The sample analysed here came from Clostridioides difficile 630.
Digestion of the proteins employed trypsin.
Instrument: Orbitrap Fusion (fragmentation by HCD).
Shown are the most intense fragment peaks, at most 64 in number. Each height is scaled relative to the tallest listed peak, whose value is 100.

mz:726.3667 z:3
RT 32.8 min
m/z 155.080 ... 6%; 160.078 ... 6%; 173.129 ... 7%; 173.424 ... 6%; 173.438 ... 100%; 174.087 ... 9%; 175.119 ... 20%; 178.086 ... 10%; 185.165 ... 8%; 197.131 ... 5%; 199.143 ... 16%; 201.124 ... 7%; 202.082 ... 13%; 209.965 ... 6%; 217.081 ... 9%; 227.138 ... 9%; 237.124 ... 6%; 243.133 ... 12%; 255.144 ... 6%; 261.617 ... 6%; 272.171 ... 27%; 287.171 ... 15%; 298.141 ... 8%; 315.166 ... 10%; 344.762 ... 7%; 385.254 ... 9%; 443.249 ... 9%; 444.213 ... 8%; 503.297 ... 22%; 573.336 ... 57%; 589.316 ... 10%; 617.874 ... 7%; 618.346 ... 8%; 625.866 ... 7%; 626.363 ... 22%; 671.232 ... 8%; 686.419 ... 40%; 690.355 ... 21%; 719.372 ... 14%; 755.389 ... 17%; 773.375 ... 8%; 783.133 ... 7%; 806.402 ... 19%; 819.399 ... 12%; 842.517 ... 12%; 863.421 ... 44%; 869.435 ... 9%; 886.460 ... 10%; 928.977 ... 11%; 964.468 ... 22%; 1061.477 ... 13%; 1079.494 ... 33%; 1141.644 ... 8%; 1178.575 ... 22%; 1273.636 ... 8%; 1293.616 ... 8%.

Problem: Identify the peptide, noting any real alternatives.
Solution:
- NSIESELIIVDTGSTDNTIR (99%)

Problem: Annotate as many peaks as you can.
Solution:
  863.421 y8
  1079.494 y10
  964.468 y9
  1178.575 y11
  503.297 y4
  175.119 y1
  806.402 y7
  287.171 a3
  719.372 y6
  1061.477 y10-H2O
  202.082 b2
  886.460 b8
  315.166 b3
  869.435 b8-NH3
  443.249 internal SELI
  174.087 a2
  773.375 b7
  444.213 b4
  1273.636 y12-H2O
  298.141 b3-NH3

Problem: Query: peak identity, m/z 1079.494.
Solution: The peak at m/z 1079.494 belongs to y10, i.e. the last 10 residues (DTGSTDNTIR), charge 1+.

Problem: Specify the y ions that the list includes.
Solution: y1, y4, y6, y7, y8, y9, y10 and y11.